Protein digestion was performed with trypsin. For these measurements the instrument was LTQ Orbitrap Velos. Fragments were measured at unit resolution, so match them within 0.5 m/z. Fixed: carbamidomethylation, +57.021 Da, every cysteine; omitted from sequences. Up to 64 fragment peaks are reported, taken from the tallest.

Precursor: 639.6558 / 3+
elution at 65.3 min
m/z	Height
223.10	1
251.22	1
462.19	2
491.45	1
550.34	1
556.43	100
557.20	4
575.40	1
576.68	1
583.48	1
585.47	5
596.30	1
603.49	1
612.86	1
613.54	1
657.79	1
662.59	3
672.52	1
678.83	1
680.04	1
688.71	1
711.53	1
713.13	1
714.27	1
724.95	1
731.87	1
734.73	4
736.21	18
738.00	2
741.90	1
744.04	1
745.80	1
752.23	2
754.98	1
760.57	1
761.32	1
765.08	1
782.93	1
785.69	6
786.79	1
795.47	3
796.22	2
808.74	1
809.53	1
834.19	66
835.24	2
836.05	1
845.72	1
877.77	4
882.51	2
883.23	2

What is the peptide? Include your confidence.
* YSPVFVNEDKYITWR (0.99)

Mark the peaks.
834.19 [y(13)^2], 736.21 [y(11)^2], 785.69 [y(12)^2], 585.47 [y(14)^3], 877.77 [y(14)^2], 662.59 [y(10)^2]